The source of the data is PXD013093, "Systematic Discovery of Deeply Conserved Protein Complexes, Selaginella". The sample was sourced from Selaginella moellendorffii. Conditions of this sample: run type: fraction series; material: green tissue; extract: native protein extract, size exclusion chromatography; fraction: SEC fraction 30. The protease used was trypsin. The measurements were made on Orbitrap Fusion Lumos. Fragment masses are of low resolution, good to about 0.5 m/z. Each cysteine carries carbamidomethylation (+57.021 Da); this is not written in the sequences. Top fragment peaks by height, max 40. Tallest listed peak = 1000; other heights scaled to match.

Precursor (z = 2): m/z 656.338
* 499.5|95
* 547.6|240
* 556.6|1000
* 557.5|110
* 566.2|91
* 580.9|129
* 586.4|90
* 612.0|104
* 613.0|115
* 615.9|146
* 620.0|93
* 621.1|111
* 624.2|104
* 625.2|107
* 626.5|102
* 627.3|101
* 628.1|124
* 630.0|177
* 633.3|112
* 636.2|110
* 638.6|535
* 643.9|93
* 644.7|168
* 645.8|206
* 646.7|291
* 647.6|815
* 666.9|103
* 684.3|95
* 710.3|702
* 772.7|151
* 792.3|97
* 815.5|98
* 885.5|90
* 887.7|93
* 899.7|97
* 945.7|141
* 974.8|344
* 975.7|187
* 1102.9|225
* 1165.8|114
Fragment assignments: y5 (499.5), y6 +S (586.4), y7 +W (772.7), y8 +D (887.7), y9 +S (974.8), y10^2 +H (556.6), y11^2 +L (613.0), b11 (1165.8), prec-H2O^2 (647.6), y9 isotope (975.7)
Interpretation: SLHSDWSPAAIK
Confidence: 99%
Modifications: none
Molecular formula: C59H90N16O18
Calculated monoisotopic mass: 1310.6619 Da
Intensity explained: 38%
Measured neutral mass: 1310.661 Da